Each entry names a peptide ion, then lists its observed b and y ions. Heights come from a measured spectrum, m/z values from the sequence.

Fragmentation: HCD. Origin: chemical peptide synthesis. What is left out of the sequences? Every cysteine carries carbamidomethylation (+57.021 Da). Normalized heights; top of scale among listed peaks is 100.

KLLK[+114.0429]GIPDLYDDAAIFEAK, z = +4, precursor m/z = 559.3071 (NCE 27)
494.261 [100] (y4)
607.345 [66] (y5)
678.382 [45] (y6)
767.514 [44] (b6)
778.920 [42] (b13(2+))
743.401 [36] (b12(2+))
734.354 [31] (y13(2+))
814.438 [28] (b14(2+))
218.150 [19] (y2)
304.176 [14] (y5(2+))
384.261 [12] (b6(2+))
546.842 [11] (b9(2+))
347.193 [10] (y3)
597.408 [10] (b4)
355.270 [9] (b3)
628.374 [9] (b10(2+))
654.430 [9] (b5)
749.419 [9] (y7)
685.888 [8] (b11(2+))
864.446 [7] (y8)
1142.536 [7] (y10)
339.695 [6] (y6(2+))
1092.678 [6] (b9)
147.113 [5] (y1)
247.634 [4] (y4(2+))
242.186 [3] (b2)
432.787 [3] (b7(2+))
1255.620 [3] (y11)
299.208 [2] (b4(2+))
490.300 [2] (b8(2+))
1370.647 [2] (y12)
375.213 [1] (y7(2+))
419.252 [1] (b10(3+))
490.240 [1] (y9(2+))
495.936 [1] (b12(3+))

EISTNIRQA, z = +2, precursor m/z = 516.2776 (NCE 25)
789.421 [100] (y7)
374.215 [33] (y3)
601.342 [33] (y5)
243.134 [22] (b2)
487.299 [20] (y4)
702.389 [20] (y6)
395.214 [14] (y7(2+))
351.698 [5] (y6(2+))
218.114 [4] (y2)
814.442 [3] (b7)
330.166 [2] (b3)
451.756 [2] (y8(2+))
471.754 [1] (b8(2+))
545.257 [1] (b5)

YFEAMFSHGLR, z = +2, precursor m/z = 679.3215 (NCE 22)
716.384 [100] (y6)
1047.504 [98] (y9)
524.256 [90] (y9(2+))
311.139 [77] (b2)
918.461 [75] (y8)
847.424 [67] (y7)
597.790 [58] (y10(2+))
440.182 [51] (b3)
569.315 [48] (y5)
511.219 [44] (b4)
482.283 [28] (y4)
345.224 [27] (y3)
642.259 [25] (b5)
459.734 [21] (y8(2+))
175.119 [17] (y1)
1013.419 [12] (b8)
1183.524 [11] (b10)
789.328 [8] (b6)
288.203 [5] (y2)
876.360 [5] (b7)
1070.440 [4] (b9)
1194.572 [3] (y10)

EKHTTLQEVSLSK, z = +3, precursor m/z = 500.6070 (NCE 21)
662.372 [100] (y6)
533.329 [56] (y5)
434.261 [46] (y4)
790.430 [46] (y7)
484.246 [44] (b8(2+))
419.725 [41] (b7(2+))
355.695 [28] (b6(2+))
395.719 [26] (y7(2+))
533.780 [21] (b9(2+))
621.838 [21] (y11(2+))
452.261 [18] (y8(2+))
677.354 [18] (b12(2+))
234.145 [15] (y2)
147.113 [13] (y1)
710.383 [13] (b6)
496.251 [10] (b4)
577.296 [8] (b10(2+))
258.145 [5] (b2)
267.168 [5] (y5(2+))
347.229 [5] (y3)
395.204 [5] (b3)
502.785 [5] (y9(2+))
553.309 [5] (y10(2+))
597.299 [5] (b5)
633.838 [5] (b11(2+))
903.515 [5] (y8)
331.690 [3] (y6(2+))

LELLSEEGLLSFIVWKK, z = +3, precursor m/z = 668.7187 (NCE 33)
243.134 [100] (b2)
907.540 [40] (y7)
1020.624 [29] (y8)
461.287 [27] (y3)
356.218 [25] (b3)
768.427 [22] (y13(2+))
560.355 [21] (y4)
1190.730 [19] (y10)
275.208 [15] (y2)
820.508 [13] (y6)
824.969 [13] (y14(2+))
881.511 [11] (y15(2+))
673.440 [10] (y5)
1319.772 [9] (y11)
147.113 [8] (y1)
1535.847 [8] (y13)
660.390 [7] (y11(2+))
1133.708 [5] (y9)
724.911 [4] (y12(2+))
871.441 [4] (b8)
946.032 [4] (y16(2+))
510.816 [3] (y8(2+))
1448.815 [3] (y12)
454.274 [2] (y7(2+))
595.868 [2] (y10(2+))
984.525 [2] (b9)
410.758 [1] (y6(2+))
469.302 [1] (b4)

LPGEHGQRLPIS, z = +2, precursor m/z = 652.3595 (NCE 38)
770.452 [100] (y7)
595.817 [95] (y11(2+))
438.228 [67] (b8(2+))
1093.575 [57] (y10)
907.511 [54] (y8)
454.259 [50] (y8(2+))
110.071 [46] (imm. H)
543.296 [44] (b10(2+))
211.144 [34] (b2)
316.187 [30] (y3)
875.448 [24] (b8)
494.770 [23] (b9(2+))
547.291 [19] (y10(2+))
1190.628 [16] (y11)
585.372 [12] (y5)
397.208 [11] (b4)
713.430 [11] (y6)
1036.553 [11] (y9)
268.166 [9] (b3)
988.532 [8] (b9)
219.134 [5] (y2)
429.271 [5] (y4)
518.780 [5] (y9(2+))
106.050 [4] (y1)
599.838 [4] (b11(2+))
719.347 [3] (b7)
1085.585 [3] (b10)

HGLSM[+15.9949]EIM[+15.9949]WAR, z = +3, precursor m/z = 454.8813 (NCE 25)
579.271 [100] (y4)
671.282 [86] (b6)
432.235 [40] (y3)
336.145 [27] (b6(2+))
542.239 [21] (b5)
346.681 [12] (y5(2+))
692.355 [12] (y5)
175.119 [10] (y1)
784.366 [10] (b7)
821.397 [9] (y6)
246.156 [8] (y2)
395.204 [8] (b4)
290.139 [7] (y4(2+))
271.623 [6] (b5(2+))
392.687 [5] (b7(2+))
308.172 [4] (b3)
466.204 [3] (b8(2+))
216.621 [1] (y3(2+))